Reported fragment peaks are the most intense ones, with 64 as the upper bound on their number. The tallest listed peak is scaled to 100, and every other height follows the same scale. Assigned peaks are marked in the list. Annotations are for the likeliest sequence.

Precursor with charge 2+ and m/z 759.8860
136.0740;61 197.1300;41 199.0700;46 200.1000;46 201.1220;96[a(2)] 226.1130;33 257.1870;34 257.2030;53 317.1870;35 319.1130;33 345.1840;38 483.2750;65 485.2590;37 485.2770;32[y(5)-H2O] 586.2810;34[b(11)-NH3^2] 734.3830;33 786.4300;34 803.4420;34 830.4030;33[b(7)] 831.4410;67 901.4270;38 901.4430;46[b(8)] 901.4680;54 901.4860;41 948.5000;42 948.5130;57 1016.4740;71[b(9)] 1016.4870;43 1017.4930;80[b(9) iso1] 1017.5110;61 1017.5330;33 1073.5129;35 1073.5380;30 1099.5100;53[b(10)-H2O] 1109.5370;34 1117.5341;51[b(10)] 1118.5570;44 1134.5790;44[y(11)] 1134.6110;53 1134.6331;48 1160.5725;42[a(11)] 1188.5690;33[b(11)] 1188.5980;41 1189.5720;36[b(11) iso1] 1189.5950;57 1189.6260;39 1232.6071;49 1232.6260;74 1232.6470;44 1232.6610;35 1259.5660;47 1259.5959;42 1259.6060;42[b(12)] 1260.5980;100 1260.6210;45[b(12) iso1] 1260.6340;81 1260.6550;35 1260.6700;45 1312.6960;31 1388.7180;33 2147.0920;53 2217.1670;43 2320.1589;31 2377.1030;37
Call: DLRSWTAADTAAQI - secure
Molecular formula: C65H103N19O23; Calculated monoisotopic mass: 1517.7474 Da; Explained intensity: 25%; Backbone bonds with an ion: 7 of 13; Order not fixed by the main ion series: D1-R3, S4-A7, Q13-I14

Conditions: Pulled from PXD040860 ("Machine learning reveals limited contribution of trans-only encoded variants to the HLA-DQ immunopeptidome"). Species: Homo sapiens. Conditions of this sample: run type: fraction series; strain: IHW09060; material: HLA-homozygous B lymphoblastoid cells; medium: RPMI with 15% fetal bovine serum and sodium pyruvate; extract: HLA-DQ-bound peptides (SPVL3 antibody affinity eluate); fraction: RP-HPLC fraction 23. The peptides were not produced by a protease digestion step. MS instrument: TripleTOF 5600.